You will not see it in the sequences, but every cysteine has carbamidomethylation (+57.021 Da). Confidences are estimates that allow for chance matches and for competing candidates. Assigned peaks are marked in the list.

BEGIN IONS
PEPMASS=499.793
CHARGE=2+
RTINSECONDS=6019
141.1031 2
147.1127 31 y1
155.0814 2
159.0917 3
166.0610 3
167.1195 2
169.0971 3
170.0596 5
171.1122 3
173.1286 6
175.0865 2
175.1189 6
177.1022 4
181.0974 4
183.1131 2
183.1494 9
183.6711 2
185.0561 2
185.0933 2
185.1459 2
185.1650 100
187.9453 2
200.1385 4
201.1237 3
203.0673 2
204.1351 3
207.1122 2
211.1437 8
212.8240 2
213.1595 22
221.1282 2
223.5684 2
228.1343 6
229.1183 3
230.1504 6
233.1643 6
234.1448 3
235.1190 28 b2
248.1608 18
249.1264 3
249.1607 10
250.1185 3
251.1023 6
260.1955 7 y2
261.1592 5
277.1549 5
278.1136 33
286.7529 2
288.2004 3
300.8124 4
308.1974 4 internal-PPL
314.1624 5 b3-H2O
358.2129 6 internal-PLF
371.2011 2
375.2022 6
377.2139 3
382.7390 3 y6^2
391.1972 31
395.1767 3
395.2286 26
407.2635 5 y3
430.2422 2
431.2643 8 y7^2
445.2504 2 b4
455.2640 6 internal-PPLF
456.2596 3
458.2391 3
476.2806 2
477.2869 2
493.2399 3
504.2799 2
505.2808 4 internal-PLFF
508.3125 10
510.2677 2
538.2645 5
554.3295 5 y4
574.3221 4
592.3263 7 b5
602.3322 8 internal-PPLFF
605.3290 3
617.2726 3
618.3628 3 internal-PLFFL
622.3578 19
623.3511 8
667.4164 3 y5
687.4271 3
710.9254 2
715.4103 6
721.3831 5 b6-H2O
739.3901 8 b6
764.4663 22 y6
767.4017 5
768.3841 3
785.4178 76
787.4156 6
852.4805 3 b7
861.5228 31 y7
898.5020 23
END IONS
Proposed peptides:
  HPPLFFLK (high)
Molecular formula: C52H75N11O9
Calculated monoisotopic mass: 997.5749 Da
Matched intensity: 25%
Bonds covered: 7 of 7
Protein's organism: Rattus norvegicus

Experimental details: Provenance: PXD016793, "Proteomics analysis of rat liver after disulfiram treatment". Sample organism: Rattus norvegicus. Recorded for this sample: strain: Sprague-Dawley; material: liver; treatment: none (standard diet alone); dose: 0 mg/kg body weight; medium: standard diet; time: 12 weeks. Protease for the digest: trypsin. Peptides were fragmented with HCD and the spectra were recorded on Q Exactive.